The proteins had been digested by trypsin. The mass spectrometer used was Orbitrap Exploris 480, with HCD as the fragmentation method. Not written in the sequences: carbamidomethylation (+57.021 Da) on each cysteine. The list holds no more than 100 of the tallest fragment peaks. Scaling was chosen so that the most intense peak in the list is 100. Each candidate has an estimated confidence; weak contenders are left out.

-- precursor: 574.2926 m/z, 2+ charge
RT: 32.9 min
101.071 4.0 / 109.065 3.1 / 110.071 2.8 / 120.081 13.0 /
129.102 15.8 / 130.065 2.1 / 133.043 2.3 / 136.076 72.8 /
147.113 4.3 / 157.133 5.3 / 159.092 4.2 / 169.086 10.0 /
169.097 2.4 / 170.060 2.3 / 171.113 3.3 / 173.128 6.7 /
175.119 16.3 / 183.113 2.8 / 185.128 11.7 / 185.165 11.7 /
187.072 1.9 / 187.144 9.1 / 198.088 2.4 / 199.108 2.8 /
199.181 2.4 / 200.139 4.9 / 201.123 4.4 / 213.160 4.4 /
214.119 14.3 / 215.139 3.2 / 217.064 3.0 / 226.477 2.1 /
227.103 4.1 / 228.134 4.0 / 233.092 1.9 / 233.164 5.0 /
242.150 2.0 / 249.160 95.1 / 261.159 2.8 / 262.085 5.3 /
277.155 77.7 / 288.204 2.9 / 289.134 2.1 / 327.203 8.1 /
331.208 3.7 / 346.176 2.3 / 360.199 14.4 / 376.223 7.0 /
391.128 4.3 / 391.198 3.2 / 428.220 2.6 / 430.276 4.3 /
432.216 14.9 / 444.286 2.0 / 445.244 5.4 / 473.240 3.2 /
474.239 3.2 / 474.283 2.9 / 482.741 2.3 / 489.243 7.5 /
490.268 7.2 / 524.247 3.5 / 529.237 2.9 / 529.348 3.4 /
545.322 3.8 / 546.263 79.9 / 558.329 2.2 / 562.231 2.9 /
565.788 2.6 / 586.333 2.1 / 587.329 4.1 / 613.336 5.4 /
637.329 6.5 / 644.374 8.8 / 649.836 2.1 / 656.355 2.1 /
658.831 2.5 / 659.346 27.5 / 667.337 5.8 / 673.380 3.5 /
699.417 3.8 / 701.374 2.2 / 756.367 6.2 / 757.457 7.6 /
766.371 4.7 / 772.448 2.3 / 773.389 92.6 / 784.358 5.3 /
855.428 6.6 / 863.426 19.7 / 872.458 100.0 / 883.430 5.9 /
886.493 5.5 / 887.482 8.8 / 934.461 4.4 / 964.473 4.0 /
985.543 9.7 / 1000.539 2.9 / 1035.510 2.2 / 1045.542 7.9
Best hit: M(+15.99)NELDVVGVR 0.90
Bond coverage: 8 of 9
Neutral mass: 1146.571 Da
Peak identities: 175.119 -> y1, 331.208 -> y3, 430.276 -> y4, 529.348 -> y5, 644.374 -> y6, 757.457 -> y7, 886.493 -> y8, 1000.539 -> y9, 262.085 -> b2, 391.128 -> b3, 198.088 -> b2-64